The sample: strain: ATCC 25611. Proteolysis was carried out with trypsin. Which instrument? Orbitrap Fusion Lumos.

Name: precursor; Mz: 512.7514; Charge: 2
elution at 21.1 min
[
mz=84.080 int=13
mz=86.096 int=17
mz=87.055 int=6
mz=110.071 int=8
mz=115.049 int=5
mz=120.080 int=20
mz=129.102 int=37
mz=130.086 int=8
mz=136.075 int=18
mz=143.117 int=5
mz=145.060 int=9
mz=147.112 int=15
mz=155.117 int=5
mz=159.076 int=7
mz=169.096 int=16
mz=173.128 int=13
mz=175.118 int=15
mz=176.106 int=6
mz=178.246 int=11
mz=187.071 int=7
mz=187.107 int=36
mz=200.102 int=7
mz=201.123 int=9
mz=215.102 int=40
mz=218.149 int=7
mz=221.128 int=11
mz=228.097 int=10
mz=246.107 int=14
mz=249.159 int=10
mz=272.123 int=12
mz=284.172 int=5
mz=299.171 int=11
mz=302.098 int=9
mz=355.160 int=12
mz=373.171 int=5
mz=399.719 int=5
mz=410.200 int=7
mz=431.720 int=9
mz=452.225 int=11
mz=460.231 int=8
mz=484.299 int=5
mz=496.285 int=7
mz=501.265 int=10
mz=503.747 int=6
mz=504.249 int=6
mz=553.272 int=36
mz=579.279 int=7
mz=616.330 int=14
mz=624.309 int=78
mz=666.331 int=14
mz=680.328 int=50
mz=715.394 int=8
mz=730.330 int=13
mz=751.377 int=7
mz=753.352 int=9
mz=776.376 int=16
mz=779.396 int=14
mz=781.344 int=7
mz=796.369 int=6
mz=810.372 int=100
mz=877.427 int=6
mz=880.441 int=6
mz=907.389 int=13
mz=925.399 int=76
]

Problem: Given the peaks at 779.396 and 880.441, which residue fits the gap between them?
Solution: Spacing 101.045 -> threonine (T), residue mass 101.048.

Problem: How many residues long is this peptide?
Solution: Its length is 10 residues.

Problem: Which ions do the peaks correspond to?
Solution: 147.112 = y1 +K, 218.149 = y2 +A, 579.279 = y5 +M(+15.99)DV, 680.328 = y6 +T, 779.396 = y7 +V, 880.441 = y8 +T, 145.060 = b2 +SG, 246.107 = b3 +T, 129.102 = y1-18, 130.086 = y1-17, 201.123 = y2-17, 616.330 = y6-64, 715.394 = y7-64, 431.720 = y8-18^2, 460.231 = y9-18^2, 228.097 = b3-18, 503.747 = precursor-18^2, 84.080 = K-17 immonium, 504.249 = precursor-18^2 iso1

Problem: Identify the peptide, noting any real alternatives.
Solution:
1. SGTVTM(+15.99)DVAK 99%
Likely also present: VDGEATNYR/2 at m/z 512.74, with 175.118 = y1, 215.102 = b2, 272.123 = b3, 452.225 = y3, 553.272 = y4, 624.309 = y5, 753.352 = y6, 810.372 = y7, 925.399 = y8